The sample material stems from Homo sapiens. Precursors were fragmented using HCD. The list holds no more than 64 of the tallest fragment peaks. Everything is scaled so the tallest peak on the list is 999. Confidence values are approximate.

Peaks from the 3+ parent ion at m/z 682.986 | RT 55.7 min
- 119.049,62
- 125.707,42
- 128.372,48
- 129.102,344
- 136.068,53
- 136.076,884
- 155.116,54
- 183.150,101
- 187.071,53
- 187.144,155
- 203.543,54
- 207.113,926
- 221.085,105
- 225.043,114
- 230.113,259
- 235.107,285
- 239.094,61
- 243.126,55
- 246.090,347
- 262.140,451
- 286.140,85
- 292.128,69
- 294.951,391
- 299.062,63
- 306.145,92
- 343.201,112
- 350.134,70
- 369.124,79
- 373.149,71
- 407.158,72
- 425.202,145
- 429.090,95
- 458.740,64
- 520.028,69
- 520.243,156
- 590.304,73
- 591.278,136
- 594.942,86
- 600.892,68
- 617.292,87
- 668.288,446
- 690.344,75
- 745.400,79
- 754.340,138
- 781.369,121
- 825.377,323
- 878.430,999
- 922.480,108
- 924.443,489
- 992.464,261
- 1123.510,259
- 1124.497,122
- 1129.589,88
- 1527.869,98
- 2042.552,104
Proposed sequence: AYGEVYAAVMNPINEYKD
Confidence: almost certain, 98%
Molecular formula: C92H135N21O30S; Calculated mass: 2045.9404 Da; Intensity explained: 66%; Protein's organism: Homo sapiens; Order taken from the database: A1-Y2, E4-V5, Y6-A7, N14-E15, K17-D18
Annotation: immonium Y = 136.076, GE internal = 187.071, a2 = 207.113, b2 = 235.107, MN internal = 246.090, y2 = 262.140, GEV internal = 286.140, b3 = 292.128, YAA internal = 306.145, YGE internal = 350.134, NEY internal = 407.158, y3 = 425.202, b5 = 520.243, PINEY internal = 617.292, y5 = 668.288, b7 = 754.340, y6 = 781.369, b8 = 825.377, y7 = 878.430, b9 = 924.443, y8 = 992.464, y9 = 1123.510